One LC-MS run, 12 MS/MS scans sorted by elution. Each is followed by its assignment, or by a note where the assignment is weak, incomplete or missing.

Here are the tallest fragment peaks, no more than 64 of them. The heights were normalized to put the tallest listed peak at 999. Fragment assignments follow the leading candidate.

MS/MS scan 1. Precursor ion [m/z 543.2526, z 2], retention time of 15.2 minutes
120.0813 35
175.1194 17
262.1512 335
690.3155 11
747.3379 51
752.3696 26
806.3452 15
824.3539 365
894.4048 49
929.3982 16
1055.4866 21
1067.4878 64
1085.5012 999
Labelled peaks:
immonium F	120.0813
y1	175.1194
y2	262.1512
y6-NH3	690.3155
y7-NH3	747.3379
b8-H2O	806.3452
b8	824.3539
y8-NH3	894.4048
parent	1085.5012
Leading candidate: SSFGSRSDSR
Est. probability: 60%
Not ruled out: anything else (40%)
Measured neutral mass: 1084.491 Da

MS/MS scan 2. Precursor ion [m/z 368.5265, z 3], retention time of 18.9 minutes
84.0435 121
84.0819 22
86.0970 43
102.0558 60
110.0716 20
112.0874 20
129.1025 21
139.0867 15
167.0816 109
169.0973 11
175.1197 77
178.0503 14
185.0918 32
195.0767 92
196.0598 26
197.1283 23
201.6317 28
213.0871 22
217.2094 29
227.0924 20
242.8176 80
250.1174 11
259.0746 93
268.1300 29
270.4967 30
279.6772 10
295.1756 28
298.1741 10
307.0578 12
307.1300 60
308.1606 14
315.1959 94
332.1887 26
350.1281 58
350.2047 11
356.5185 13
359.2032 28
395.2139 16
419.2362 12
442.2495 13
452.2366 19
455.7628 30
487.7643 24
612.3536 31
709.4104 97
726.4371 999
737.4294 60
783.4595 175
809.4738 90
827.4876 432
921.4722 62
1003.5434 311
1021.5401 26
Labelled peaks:
immonium E-H2O	84.0435
a1	102.0558
immonium R-NH3	112.0874
PA internal	169.0973
y1	175.1197
b2-CH4SO	213.0871
y6 3+	242.8176
b2-H2O	259.0746
y4 2+	279.6772
y5 2+	315.1959
y3-NH3	442.2495
y8-CH4SO 2+	455.7628
y8 2+	487.7643
y5-NH3	612.3536
y6-NH3	709.4104
y6	726.4371
y7-H2O	809.4738
y7	827.4876
Leading candidate: EM(ox)TPAVRQR
Est. probability: 99%
Not ruled out: none close
Mods: oxidation on M2
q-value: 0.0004
Taxon: Homo sapiens
Measured neutral mass: 1102.558 Da

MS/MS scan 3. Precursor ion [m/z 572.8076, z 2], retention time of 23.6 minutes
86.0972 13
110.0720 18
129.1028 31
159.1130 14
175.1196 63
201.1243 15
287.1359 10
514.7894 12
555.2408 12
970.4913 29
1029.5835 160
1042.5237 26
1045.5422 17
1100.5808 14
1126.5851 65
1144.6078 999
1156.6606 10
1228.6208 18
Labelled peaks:
immonium L/I	86.0972
y1	175.1196
y2-NH3	287.1359
b8	970.4913
y8	1029.5835
parent	1144.6078
Leading candidate: DTQRQVIER
Est. probability: 90%
Not ruled out: none close
Mods: none
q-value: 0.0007
Taxon: Homo sapiens
Measured neutral mass: 1143.601 Da

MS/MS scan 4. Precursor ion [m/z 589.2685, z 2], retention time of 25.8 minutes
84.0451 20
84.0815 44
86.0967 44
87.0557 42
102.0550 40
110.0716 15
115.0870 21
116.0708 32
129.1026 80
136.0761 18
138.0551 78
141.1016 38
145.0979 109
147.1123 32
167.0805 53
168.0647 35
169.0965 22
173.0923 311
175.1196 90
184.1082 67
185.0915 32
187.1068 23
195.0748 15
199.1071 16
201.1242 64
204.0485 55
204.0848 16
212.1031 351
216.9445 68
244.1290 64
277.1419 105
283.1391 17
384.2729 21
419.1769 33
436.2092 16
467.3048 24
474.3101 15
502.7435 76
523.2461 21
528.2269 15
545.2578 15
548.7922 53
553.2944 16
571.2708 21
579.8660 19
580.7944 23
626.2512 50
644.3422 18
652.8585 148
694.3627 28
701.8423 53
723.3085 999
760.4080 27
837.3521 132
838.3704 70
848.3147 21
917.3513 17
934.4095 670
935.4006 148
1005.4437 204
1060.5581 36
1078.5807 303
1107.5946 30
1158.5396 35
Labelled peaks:
immonium N	87.0557
AP-CO internal	141.1016
a2	145.0979
AP internal	169.0965
b2	173.0923
y1	175.1196
PN-CO internal	184.1082
PN internal	212.1031
b3	244.1290
APN internal	283.1391
y8 2+	419.1769
y4	436.2092
y5	523.2461
y6	626.2512
y7	723.3085
y8	837.3521
y9	934.4095
y10	1005.4437
Leading candidate: TAAPNPCSSSSR
Est. probability: 99%
Not ruled out: none close
Mods: none
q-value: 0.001
Taxon: Homo sapiens
Measured neutral mass: 1176.522 Da

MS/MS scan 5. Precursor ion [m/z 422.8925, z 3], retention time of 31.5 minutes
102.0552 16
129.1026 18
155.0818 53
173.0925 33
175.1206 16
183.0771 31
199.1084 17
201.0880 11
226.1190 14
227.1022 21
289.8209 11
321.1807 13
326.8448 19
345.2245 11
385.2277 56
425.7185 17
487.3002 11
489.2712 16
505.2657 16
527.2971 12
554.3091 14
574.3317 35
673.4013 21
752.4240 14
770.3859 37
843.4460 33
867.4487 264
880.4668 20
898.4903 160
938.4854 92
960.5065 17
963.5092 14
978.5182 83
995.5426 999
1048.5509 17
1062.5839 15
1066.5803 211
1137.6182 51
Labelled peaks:
a1	102.0552
y1-H2O	129.1026
a2	173.0925
b2-H2O	183.0771
PE-CO internal	199.1084
b2	201.0880
PE internal	227.1022
y5 2+	385.2277
y7-H2O 2+	489.2712
y5-NH3	752.4240
y6	898.4903
y7-NH3	978.5182
y7	995.5426
y8	1066.5803
y9	1137.6182
Leading candidate: EAAPEYFRRK
Est. probability: 99%
Not ruled out: none close
Mods: none
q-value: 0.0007
Taxon: Homo sapiens
Measured neutral mass: 1265.656 Da

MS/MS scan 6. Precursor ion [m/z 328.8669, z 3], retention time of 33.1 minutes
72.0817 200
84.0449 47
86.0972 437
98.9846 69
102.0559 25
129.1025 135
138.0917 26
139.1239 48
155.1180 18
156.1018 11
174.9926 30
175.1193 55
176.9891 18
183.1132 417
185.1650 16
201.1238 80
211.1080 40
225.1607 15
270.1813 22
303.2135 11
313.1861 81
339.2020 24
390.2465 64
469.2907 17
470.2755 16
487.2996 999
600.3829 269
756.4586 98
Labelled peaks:
immonium V	72.0817
immonium E-H2O	84.0449
immonium L/I	86.0972
a1	102.0559
y1	175.1193
a2	201.1238
b2-H2O	211.1080
GVI internal	270.1813
y2	303.2135
PSK internal	313.1861
y3	390.2465
y4-H2O	469.2907
y4-NH3	470.2755
y4	487.2996
y5	600.3829
Leading candidate: EVGVIPSKR
Est. probability: 99%
Not ruled out: none close
Mods: none
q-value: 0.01
Taxon: Homo sapiens
Measured neutral mass: 983.579 Da

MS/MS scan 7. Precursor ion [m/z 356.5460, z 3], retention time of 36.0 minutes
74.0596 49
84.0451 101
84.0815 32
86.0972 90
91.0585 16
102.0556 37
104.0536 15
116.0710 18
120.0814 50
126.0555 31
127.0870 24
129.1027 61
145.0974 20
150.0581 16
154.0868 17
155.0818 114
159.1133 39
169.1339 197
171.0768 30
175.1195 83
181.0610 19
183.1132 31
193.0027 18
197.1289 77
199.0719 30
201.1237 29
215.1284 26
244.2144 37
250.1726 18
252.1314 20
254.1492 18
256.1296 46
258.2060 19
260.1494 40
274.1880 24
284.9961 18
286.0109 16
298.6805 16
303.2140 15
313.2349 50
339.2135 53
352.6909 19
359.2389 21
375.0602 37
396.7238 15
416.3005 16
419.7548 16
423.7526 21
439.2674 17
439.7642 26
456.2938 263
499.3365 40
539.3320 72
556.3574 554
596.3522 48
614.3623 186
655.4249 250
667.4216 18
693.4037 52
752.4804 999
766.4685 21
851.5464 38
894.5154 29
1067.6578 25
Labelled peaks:
immonium E-H2O	84.0451
immonium K-NH3	84.0815
a1	102.0556
GP-CO internal	127.0870
GP internal	155.0818
VP-CO internal	169.1339
y1	175.1195
VP internal	197.1289
b2-H2O	199.0719
y4 2+	250.1726
PVG internal	254.1492
y2	274.1880
y4	499.3365
y5-NH3	539.3320
y5	556.3574
y6	655.4249
y7	752.4804
y8	851.5464
Leading candidate: ESVPVGPKVR
Est. probability: 99%
Not ruled out: none close
Mods: none
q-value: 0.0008
Taxon: Homo sapiens
Measured neutral mass: 1066.616 Da

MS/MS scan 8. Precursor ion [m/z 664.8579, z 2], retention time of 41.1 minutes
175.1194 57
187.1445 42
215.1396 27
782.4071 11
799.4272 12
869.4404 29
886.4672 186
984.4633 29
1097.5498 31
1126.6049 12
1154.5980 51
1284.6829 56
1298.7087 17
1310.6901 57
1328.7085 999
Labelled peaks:
y1	175.1194
a2	187.1445
b2	215.1396
y6-NH3	782.4071
y6	799.4272
y7-NH3	869.4404
y7	886.4672
y8-NH3	984.4633
y9-NH3	1097.5498
a10	1126.6049
b10	1154.5980
parent	1328.7085
Leading candidate: TIIDSPRFSHR
Est. probability: 90%
Not ruled out: none close
Mods: none
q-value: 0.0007
Taxon: Homo sapiens
Measured neutral mass: 1327.701 Da

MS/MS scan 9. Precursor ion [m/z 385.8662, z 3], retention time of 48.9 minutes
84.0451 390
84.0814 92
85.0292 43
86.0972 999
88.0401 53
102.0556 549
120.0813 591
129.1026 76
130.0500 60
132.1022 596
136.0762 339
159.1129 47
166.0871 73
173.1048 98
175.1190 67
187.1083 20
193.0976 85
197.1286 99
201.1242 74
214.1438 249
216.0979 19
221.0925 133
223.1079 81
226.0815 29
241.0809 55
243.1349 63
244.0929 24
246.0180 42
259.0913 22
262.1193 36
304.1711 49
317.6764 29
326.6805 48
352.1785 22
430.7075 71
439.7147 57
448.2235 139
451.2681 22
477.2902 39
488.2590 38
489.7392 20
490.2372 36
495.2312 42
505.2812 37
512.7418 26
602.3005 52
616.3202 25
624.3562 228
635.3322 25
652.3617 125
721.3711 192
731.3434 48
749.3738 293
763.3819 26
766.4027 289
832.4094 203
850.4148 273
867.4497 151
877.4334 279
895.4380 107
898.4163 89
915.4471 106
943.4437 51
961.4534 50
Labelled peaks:
immonium E-H2O	84.0451
immonium K-NH3	84.0814
immonium L/I	86.0972
immonium E	102.0556
immonium F	120.0813
y1	132.1022
immonium Y	136.0762
GY-CO internal	193.0976
NE-CO internal	216.0979
GY internal	221.0925
NE-H2O internal	226.0815
EE-H2O internal	241.0809
y2-H2O	243.1349
NE internal	244.0929
EE internal	259.0913
FN internal	262.1193
b5-H2O 2+	317.6764
b5 2+	326.6805
b7-NH3 2+	439.7147
b7 2+	448.2235
a4	477.2902
b4-NH3	488.2590
b4	505.2812
b8 2+	512.7418
a5	624.3562
b5-NH3	635.3322
b5	652.3617
b6-NH3	749.3738
b6	766.4027
a7	867.4497
b7-H2O	877.4334
b7	895.4380
Leading candidate: KRGYFNEEL
Est. probability: 95%
Not ruled out: none close
Mods: none
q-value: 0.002
Taxon: Homo sapiens
Measured neutral mass: 1154.577 Da

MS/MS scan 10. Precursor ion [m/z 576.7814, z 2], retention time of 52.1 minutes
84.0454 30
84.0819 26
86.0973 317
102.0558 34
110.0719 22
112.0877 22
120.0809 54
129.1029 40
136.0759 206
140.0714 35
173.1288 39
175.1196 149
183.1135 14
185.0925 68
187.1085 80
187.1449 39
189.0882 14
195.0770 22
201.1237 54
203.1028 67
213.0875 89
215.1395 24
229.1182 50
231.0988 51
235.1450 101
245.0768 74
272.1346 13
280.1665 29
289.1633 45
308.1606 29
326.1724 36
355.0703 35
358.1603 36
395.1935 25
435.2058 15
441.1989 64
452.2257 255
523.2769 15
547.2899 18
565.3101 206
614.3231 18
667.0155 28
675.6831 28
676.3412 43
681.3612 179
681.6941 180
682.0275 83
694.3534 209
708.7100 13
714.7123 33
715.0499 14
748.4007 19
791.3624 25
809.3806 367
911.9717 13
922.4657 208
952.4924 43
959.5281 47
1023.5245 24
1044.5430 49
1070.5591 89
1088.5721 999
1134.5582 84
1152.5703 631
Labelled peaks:
immonium E-H2O	84.0454
immonium L/I	86.0973
a1	102.0558
immonium R-NH3	112.0877
immonium Y	136.0759
y1	175.1196
TL-CO internal	187.1449
LD-CO internal	201.1237
a2	203.1028
b2-H2O	213.0875
TL internal	215.1395
LD internal	229.1182
b2	231.0988
DE internal	245.0768
y2-NH3	272.1346
y2	289.1633
b3-H2O	326.1724
LDE internal	358.1603
y3-NH3	435.2058
b4-H2O	441.1989
y3	452.2257
y4	565.3101
y5-H2O	676.3412
y5	694.3534
y6-H2O	791.3624
y6	809.3806
y7	922.4657
y8	1023.5245
Leading candidate: ETLDEIYNR
Est. probability: 99%
Not ruled out: none close
Mods: none
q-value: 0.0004
Taxon: Homo sapiens
Measured neutral mass: 1151.548 Da

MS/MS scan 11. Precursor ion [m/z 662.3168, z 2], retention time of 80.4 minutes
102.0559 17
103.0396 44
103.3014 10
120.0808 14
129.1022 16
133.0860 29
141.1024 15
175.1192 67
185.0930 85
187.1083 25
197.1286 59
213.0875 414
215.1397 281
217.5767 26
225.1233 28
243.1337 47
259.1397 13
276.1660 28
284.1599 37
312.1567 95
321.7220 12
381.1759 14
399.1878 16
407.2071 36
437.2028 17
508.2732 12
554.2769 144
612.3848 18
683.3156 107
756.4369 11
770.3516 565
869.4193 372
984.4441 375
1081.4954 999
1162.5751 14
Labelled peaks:
a1	102.0559
immonium F	120.0808
y1	175.1192
PD-CO internal	185.0930
VS internal	187.1083
PD internal	213.0875
a2	215.1397
b2-H2O	225.1233
b2	243.1337
y2-NH3	259.1397
y2	276.1660
PDV internal	312.1567
PDVS internal	399.1878
y3	407.2071
b4-H2O	437.2028
b5	554.2769
y5	683.3156
b7	770.3516
y7	869.4193
y8	984.4441
y9	1081.4954
Leading candidate: ELPDVSEFMTR
Est. probability: 99%
Not ruled out: none close
Mods: none
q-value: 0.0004
Taxon: Homo sapiens
Measured neutral mass: 1322.619 Da

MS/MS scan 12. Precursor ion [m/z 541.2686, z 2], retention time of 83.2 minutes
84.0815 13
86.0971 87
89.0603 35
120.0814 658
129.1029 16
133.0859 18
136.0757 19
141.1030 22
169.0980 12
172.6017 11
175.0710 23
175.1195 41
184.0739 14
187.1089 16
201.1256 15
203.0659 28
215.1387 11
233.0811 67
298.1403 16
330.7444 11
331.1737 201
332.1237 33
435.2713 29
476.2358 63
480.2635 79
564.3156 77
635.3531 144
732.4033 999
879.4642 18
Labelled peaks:
immonium L/I	86.0971
immonium F	120.0814
PA-CO internal	141.1030
PA internal	169.0980
a2	175.0710
y1	175.1195
b2	203.0659
PAE internal	298.1403
b3-H2O	332.1237
y3	435.2713
y4	564.3156
y5	635.3531
y6	732.4033
y7	879.4642
Leading candidate: DSFPAELFR
Est. probability: 99%
Not ruled out: none close
Mods: none
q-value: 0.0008
Taxon: Homo sapiens
Measured neutral mass: 1080.523 Da

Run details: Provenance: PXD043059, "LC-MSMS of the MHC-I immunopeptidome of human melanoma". Material from Homo sapiens was analysed. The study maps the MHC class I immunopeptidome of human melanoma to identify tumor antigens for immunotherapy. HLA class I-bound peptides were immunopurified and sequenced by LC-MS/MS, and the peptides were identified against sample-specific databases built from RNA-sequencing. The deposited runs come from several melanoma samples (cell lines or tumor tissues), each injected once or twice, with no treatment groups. Conditions of this sample: extract: MHC class I immunoprecipitated peptides. The peptides were not produced by a protease digestion step. Which instrument? orbitrap.